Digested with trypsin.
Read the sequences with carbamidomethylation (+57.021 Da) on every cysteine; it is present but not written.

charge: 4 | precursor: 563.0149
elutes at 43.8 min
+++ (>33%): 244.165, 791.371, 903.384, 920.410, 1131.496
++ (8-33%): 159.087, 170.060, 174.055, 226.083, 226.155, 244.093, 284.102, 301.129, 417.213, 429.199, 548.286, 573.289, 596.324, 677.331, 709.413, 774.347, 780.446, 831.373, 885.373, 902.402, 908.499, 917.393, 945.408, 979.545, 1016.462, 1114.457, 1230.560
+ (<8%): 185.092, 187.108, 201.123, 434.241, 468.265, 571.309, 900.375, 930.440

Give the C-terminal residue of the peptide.
Lysine (K).

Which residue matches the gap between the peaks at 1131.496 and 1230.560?
For a gap of 99.064, the match is valine (V), with residue mass 99.068.

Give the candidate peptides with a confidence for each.
1. WNEETKEVDVVENENW[Trp->Kynurenin]PK - 0.90

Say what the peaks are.
ion	m/z
int NE-H2O	226.083
y2-H2O	226.155
int NE	244.093
y2	244.165
b2-NH3	284.102
b2	301.129
y3-NH3	417.213
y3	434.241
y4	548.286
y5	677.331
y6-NH3	774.347
y6	791.371
b7-NH3	900.375
y7-H2O	902.402
y7-NH3	903.384
b7	917.393
y7	920.410
b8	1016.462
b9-NH3	1114.457
b9	1131.496
b10	1230.560

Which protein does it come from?
APP protein (app, Q50JB7), residues 168 to 185.

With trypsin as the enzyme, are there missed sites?
The number of missed sites is 1: after K6.